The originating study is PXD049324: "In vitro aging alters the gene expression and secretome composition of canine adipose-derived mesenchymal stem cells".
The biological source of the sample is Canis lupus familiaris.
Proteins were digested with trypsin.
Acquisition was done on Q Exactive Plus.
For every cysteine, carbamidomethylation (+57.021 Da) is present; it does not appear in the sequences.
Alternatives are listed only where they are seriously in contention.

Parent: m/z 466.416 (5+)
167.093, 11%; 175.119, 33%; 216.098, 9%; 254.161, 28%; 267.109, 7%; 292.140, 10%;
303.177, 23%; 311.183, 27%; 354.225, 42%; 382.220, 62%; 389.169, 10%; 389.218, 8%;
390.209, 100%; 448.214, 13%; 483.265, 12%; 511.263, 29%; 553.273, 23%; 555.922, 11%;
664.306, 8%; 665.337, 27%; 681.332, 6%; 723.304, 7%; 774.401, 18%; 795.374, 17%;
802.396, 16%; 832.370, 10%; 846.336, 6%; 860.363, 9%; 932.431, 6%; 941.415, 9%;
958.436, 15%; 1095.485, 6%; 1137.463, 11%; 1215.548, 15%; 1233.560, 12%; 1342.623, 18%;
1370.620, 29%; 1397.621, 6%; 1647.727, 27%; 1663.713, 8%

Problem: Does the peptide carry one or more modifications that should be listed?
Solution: No, none to report.

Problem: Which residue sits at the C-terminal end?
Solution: Arginine (R).

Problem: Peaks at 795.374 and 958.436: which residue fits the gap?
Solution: The gap amounts to 163.062; the matching residue is tyrosine (Y) at residue mass 163.063.

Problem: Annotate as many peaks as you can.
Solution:
* 175.12 = y1
* 216.10 = internal SQ
* 254.16 = b2
* 267.11 = internal HE
* 292.14 = internal PGH
* 303.18 = y2
* 311.18 = b3
* 354.23 = a4
* 382.22 = b4
* 390.21 = y3
* 483.27 = a5
* 511.26 = b5
* 553.27 = y4
* 664.31 = y5-NH3
* 665.34 = b7
* 681.33 = y5
* 774.40 = a8
* 795.37 = y6
* 802.40 = b8
* 832.37 = y14^2
* 941.42 = y7-NH3
* 958.44 = y7
* 1215.55 = b13-H2O
* 1233.56 = b13
* 1342.62 = a14
* 1370.62 = b14
* 1397.62 = y12
* 1647.73 = b16
* 1663.71 = y14

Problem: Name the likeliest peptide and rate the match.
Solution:
* RPGAEPGHEGSTGHYNQYSQR [99%]

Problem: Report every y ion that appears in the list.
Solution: y1, y2, y3, y4, y5, y6, y7, y12 and y14.

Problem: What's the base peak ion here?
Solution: m/z 390.209: y3, the last 3 residues (SQR), charge 1+.